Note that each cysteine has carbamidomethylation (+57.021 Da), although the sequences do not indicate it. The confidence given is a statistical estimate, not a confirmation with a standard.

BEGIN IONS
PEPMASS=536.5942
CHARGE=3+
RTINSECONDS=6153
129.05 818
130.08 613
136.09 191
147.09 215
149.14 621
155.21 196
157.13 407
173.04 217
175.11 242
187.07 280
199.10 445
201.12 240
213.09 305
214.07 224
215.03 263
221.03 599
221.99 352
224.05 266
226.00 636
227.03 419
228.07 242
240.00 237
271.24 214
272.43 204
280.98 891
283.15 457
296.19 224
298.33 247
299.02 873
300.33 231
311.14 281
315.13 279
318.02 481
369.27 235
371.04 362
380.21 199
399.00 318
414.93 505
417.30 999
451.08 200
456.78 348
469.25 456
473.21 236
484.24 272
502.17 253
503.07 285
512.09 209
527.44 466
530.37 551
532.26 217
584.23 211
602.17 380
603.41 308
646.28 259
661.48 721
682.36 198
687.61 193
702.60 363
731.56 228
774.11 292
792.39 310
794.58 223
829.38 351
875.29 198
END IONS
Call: ENATADITMMLVGNK
Assignment confidence: 0.99
Modified residues: none
Precursor mass error: -5.4 ppm
Cleavages seen: 8 of 14
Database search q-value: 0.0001
Measured neutral mass: 1606.761 Da
Marked peaks: y1 147.09, y3 318.02, y4 417.30, y5 530.37, y6 661.48, y7 792.39, b3 315.13, b6 602.17, b12 2+ 646.28, y1-H2O 129.05, b6-H2O 584.23

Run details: Biological source: Prymnesium parvum. Bottom-up label-free proteomics of the haptophyte alga Prymnesium parvum strain 12B1, aimed at finding tryptic peptides that confirm expression of the putative giant PKZILLA polyketide synthase proteins. One cell pellet was digested and injected three times as technical replicates. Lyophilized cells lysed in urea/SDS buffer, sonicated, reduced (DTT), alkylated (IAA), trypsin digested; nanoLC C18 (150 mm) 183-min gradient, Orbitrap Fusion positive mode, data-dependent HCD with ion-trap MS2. Experimental condition: strain: 12B1; material: lyophilized cell pellet; extract: tryptic peptides (urea/SDS lysate). Proteins were digested with trypsin. Instrument: Orbitrap Fusion, HCD. Low-resolution MS/MS; allow 0.5 m/z on fragment masses.